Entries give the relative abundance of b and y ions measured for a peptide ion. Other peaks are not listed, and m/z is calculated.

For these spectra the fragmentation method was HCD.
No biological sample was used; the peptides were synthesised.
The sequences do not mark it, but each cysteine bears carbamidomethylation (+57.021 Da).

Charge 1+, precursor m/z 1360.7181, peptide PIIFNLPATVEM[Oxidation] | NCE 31
<peaks>
211.144   33 = b2+
324.228   27 = b3+
471.297   14 = b4+
495.212   6 = y4+
585.340   47 = b5+
663.302   100 = y6+
698.424   51 = b6+
776.386   15 = y7+
795.476   5 = b7+
866.513   13 = b8+
</peaks>

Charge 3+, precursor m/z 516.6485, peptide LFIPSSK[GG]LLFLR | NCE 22
<peaks>
175.119   1 = y1+
261.160   37 = b2+
288.203   1 = y2+
374.244   11 = b3+
435.271   9 = y3+
452.292   1 = y6++
500.795   2 = b8++
539.324   1 = y8++
548.355   9 = y4+
557.337   1 = b9++
587.851   100 = y9++
644.393   57 = y10++
661.440   4 = y5+
717.927   7 = y11++
887.499   1 = b7+
1000.583   2 = b8+
</peaks>

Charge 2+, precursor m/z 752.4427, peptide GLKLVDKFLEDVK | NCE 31
<peaks>
147.113   74 = y1+
171.113   10 = b2+
246.181   100 = y2+
299.208   20 = b3+
361.208   16 = y3+
412.292   81 = b4+
490.251   19 = y4+
511.360   32 = b5+
603.335   26 = y5+
626.387   19 = b6+
629.856   23 = b11++
667.390   54 = y11++
679.390   14 = b12++
723.932   7 = y12++
750.403   24 = y6+
754.482   10 = b7+
878.498   37 = y7+
901.551   6 = b8+
993.525   44 = y8+
1092.594   60 = y9+
1143.677   15 = b10+
1205.678   54 = y10+
1258.704   35 = b11+
1333.773   8 = y11+
1357.773   12 = b12+
</peaks>